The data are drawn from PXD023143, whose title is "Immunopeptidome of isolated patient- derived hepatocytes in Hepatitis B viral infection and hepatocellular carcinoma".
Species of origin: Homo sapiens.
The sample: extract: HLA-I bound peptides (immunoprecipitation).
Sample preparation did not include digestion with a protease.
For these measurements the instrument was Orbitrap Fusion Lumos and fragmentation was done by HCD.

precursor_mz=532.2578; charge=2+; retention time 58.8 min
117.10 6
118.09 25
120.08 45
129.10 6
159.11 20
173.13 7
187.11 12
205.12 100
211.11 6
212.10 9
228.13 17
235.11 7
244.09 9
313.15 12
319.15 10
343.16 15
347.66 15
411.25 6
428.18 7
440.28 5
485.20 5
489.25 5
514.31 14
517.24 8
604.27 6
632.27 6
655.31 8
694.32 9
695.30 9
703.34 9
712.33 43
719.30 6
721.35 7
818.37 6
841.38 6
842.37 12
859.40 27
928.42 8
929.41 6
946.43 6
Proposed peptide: VQDPNTGFSV
Confidence: secure, 98%
Other candidates: none
PTMs: none | Precursor mass error: +2.7 ppm | Share of listed intensity explained: 79% | Cleavages seen: 6 of 9 | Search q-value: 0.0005 | Species: Homo sapiens | Precursor neutral mass: 1062.501 Da | Stretches of unproven order: V1-Q2, P4-T6
Assignments: 118.09 is y1, 205.12 is y2, 721.35 is y7, 228.13 is b2, 343.16 is b3, 655.31 is b6, 712.33 is b7, 859.40 is b8, 946.43 is b9, 187.11 is y2-H2O, 703.34 is y7-H2O, 818.37 is y8-H2O, 211.11 is b2-NH3, 694.32 is b7-H2O, 695.30 is b7-NH3, 841.38 is b8-H2O, 842.37 is b8-NH3, 928.42 is b9-H2O, 929.41 is b9-NH3, 212.10 is int. PN, 235.11 is int. FS, 244.09 is int. QD, 313.15 is int. PNT, 428.18 is int. DPNT, 517.24 is int. PNTGF, 604.27 is int. PNTGFS, 120.08 is immonium F